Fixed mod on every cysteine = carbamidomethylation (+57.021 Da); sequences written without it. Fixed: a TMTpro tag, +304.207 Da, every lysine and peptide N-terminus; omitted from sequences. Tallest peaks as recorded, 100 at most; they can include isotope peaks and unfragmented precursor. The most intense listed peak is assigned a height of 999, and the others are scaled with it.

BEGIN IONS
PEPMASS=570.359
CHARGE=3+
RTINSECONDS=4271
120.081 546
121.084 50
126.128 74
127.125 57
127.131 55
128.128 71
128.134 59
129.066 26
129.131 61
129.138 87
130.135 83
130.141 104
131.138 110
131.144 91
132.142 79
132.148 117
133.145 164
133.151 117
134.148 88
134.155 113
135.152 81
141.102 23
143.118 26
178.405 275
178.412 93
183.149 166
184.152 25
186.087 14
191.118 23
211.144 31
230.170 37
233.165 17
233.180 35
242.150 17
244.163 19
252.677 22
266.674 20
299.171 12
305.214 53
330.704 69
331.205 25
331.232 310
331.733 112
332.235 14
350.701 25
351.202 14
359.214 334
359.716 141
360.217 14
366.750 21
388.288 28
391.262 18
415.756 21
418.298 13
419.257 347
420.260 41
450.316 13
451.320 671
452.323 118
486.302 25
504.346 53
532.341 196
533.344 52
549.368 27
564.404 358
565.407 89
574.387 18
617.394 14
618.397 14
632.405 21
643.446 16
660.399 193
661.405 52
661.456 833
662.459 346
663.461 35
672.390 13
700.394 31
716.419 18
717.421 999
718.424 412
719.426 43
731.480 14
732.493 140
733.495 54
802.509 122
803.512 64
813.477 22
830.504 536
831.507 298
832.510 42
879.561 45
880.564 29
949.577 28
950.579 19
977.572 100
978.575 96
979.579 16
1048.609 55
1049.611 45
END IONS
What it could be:
1. NIQGLFAPLK (high)
Modifications: only the fixed ones
Calculated monoisotopic mass: 1708.0533 Da
Explained intensity: 87%
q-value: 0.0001
From protein: Proteasome maturation protein (POMP, Q9Y244)
Stretches of unproven order: none
Labelled peaks: [(717.421, "b4"), (661.456, "y3"), (451.320, "y1"), (120.081, "imm. F"), (830.504, "b5"), (718.424, "b4 13C"), (564.404, "y2"), (419.257, "b1"), (662.459, "y3 13C"), (331.232, "y3²⁺"), (831.507, "b5 13C"), (532.341, "b2"), (660.399, "b3"), (183.149, "int PL-CO"), (133.145, "reporter"), (732.493, "y4"), (802.509, "a5"), (452.323, "y1 13C"), (132.148, "reporter"), (133.151, "reporter"), (134.155, "reporter"), (331.733, "y3²⁺ 13C"), (131.138, "reporter"), (130.141, "reporter"), (977.572, "b6"), (978.575, "b6 13C"), (131.144, "reporter"), (565.407, "y2 13C"), (134.148, "reporter"), (129.138, "reporter"), (130.135, "reporter"), (135.152, "reporter"), (132.142, "reporter"), (126.128, "reporter"), (128.128, "reporter"), (803.512, "a5 13C"), (129.131, "reporter"), (128.134, "reporter"), (127.125, "reporter"), (127.131, "reporter"), (1048.609, "b7"), (733.495, "y4 13C"), (504.346, "a2"), (305.214, "whole tag"), (661.405, "b3 13C"), (533.344, "b2 13C"), (121.084, "imm. F 13C"), (1049.611, "b7 13C"), (879.561, "y5"), (719.426, "b4 13C2"), (832.510, "b5 13C2"), (420.260, "b1 13C"), (663.461, "y3 13C2"), (211.144, "int PL"), (700.394, "b4-NH3"), (880.564, "y5 13C"), (949.577, "a6"), (184.152, "int PL-CO 13C"), (813.477, "b5-NH3"), (366.750, "y4²⁺"), (632.405, "a3"), (950.579, "a6 13C"), (391.262, "a1"), (242.150, "int IQ"), (979.579, "b6 13C2"), (643.446, "y3-H2O"), (186.087, "int QG"), (332.235, "y3²⁺ 13C2"), (299.171, "int IQG")]

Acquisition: The origin of the sample is Homo sapiens. enzyme=trypsin. The spectra come from Orbitrap Fusion Lumos, and fragmentation was by HCD.